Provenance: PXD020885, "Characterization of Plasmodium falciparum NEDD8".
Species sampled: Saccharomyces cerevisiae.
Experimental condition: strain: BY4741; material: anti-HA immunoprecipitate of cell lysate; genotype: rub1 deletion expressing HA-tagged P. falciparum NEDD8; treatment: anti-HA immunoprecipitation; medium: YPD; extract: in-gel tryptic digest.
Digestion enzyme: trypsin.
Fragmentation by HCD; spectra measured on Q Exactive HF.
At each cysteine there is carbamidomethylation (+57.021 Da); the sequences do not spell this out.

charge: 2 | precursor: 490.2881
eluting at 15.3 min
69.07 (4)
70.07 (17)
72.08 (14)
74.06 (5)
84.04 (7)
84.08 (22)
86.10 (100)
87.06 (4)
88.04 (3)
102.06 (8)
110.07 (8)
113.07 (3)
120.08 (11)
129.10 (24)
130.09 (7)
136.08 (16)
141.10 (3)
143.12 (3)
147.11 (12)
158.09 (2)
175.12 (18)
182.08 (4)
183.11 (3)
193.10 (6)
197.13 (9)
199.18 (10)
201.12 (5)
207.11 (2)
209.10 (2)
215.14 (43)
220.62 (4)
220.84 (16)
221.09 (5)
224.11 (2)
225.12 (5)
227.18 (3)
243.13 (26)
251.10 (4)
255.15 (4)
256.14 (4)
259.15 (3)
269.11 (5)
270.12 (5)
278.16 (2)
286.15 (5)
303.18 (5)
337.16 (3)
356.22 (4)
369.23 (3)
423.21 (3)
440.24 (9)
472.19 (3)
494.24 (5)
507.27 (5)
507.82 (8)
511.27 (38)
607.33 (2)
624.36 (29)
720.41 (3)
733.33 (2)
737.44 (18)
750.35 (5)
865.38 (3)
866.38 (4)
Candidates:
1. ELLIAHQR: very strong, 99%
Modified residues: none
Elemental formula: C43H74N14O12
Theoretical neutral mass: 978.5611 Da
Precursor error: +0.6 ppm
Matched intensity: 58%
Bonds covered: 6 of 7
Species: Saccharomyces cerevisiae
Precursor neutral mass: 978.562 Da
Stretches of unproven order: E1-L2
Annotation: y1 (175.12); y2 (303.18); y3 (440.24); y4 (511.27); y4(2+) (256.14); y5 (624.36); y6 (737.44); y6(2+) (369.23); b2 (243.13); b3 (356.22); y1-NH3 (158.09); y2-NH3 (286.15); y3-NH3 (423.21); y4-NH3 (494.24); y5-NH3 (607.33); b2-H2O (225.12); a1 (102.06); a2 (215.14); LL-CO internal (199.18); AH internal (209.10); LL internal (227.18); AHQ internal (337.16); E-H2O immonium (84.04); L/I immonium (86.10); H immonium (110.07)